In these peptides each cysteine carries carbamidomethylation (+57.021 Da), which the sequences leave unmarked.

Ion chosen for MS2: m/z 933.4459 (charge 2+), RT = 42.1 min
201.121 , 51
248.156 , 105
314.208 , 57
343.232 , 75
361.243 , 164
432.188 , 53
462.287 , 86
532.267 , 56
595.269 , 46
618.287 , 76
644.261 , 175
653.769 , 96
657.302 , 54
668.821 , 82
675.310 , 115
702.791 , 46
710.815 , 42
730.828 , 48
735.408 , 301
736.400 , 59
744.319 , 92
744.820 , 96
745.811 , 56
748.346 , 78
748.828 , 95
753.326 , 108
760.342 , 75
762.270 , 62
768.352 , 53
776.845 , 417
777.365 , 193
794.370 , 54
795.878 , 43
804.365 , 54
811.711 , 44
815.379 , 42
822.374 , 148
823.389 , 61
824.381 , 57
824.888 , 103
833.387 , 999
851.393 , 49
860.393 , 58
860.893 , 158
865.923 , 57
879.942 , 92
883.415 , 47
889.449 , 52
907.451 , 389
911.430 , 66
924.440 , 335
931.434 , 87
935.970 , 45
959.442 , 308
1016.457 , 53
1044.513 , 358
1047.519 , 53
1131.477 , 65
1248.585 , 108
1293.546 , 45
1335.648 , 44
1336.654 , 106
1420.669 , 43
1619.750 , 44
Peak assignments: y2 (248.156), y3 (361.243), y4 (462.287), y6 (735.408), y8 (907.451), y9 (1044.513), y11 (1248.585), y12 (1335.648), y13 2+ (748.346), y14 2+ (776.845), y15 2+ (833.387), b2 (201.121), b3 (314.208), b6 (618.287), b7 (675.310), b8 (822.374), b9 (959.442), b10 (1016.457), b11 (1131.477), b14 2+ (753.326), b16 2+ (860.393), y3-H2O (343.232), y8-H2O (889.449), y15-H2O 2+ (824.381), y15-NH3 2+ (824.888), b7-H2O (657.302), b8-H2O (804.365), b14-H2O 2+ (744.319), b16-H2O 2+ (851.393), precursor-H2O 2+ (924.440), b14-H2O 2+ M+1 (744.820)
Best hit: TVIGCSGFHGDCLTLTK
Est. probability: 0.99
Elemental formula: C79H128N22O26S2; Calculated mass: 1864.8812 Da; Precursor mass error: -2.1 ppm; Explained intensity: 69%; Backbone bonds with an ion: 14 of 16; From protein: Proteasome subunit beta type-1 (PSMB1, P20618); Location: 78-94; Precursor neutral mass: 1864.877 Da; Order not shown by the fragments: T1-V2, C12-L13

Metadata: The analysed material came from Homo sapiens. Experimental condition: material: esophagogastric junction tissue. Digestion of the proteins employed trypsin. Spectra were acquired on autoflex.